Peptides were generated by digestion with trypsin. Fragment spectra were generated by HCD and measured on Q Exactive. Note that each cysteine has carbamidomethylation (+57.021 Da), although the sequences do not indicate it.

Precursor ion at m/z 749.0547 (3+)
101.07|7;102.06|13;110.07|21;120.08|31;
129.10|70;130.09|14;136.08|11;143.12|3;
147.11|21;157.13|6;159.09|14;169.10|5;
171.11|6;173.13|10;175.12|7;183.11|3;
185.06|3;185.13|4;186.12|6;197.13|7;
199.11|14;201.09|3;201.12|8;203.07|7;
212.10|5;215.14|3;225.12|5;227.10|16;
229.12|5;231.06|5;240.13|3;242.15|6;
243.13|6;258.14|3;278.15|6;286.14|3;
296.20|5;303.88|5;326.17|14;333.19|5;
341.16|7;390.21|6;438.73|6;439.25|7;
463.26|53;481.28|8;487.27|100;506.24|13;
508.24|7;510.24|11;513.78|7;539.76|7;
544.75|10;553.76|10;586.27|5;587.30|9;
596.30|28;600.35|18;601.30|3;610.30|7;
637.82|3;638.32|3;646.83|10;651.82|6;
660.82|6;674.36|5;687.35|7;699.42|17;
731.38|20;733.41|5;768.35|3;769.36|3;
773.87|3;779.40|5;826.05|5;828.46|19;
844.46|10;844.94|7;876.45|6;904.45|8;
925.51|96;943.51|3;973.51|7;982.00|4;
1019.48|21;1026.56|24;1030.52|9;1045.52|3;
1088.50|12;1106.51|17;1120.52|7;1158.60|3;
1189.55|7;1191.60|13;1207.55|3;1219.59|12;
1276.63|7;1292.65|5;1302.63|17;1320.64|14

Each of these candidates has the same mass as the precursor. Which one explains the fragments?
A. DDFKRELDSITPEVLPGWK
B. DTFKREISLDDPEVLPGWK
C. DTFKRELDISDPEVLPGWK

Select A (DDFKRELDSITPEVLPGWK).

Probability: 0.99
Peak labels: 102.06 [imm(E)], 120.08 [imm(F)], 129.10 [y1-18], 130.09 [y1-17], 147.11 [y1], 159.09 [imm(W)], 171.11 [int(TP-28)], 173.13 [int(SI-28)], 183.11 [int(SI-18)], 197.13 [int(IT-18)], 199.11 [int(TP)], 201.12 [int(SI)], 203.07 [a2], 215.14 [int(IT)], 225.12 [int(EL-18)], 227.10 [int(PE)], 229.12 [int(LD)], 231.06 [b2], 243.13 [int(EL)], 326.17 [int(PEV)], 333.19 [y2], 341.16 [int(PGW)], 390.21 [y3], 439.25 [int(PEVL)], 463.26 [y8(2+)], 487.27 [y4], 510.24 [b8(2+)], 513.78 [y9(2+)], 544.75 [b9-18(2+)], 553.76 [b9(2+)], 600.35 [y5], 601.30 [b10-18(2+)], 610.30 [b10(2+)], 651.82 [b11-18(2+)], 660.82 [b11(2+)], 699.42 [y6], 773.87 [b13(2+)], 828.46 [y7], 876.45 [a7], 904.45 [b7], 925.51 [y8], 1019.48 [b8], 1026.56 [y9], 1088.50 [b9-18], 1106.51 [b9], 1191.60 [a10], 1219.59 [b10], 1292.65 [a11], 1302.63 [b11-18], 1320.64 [b11]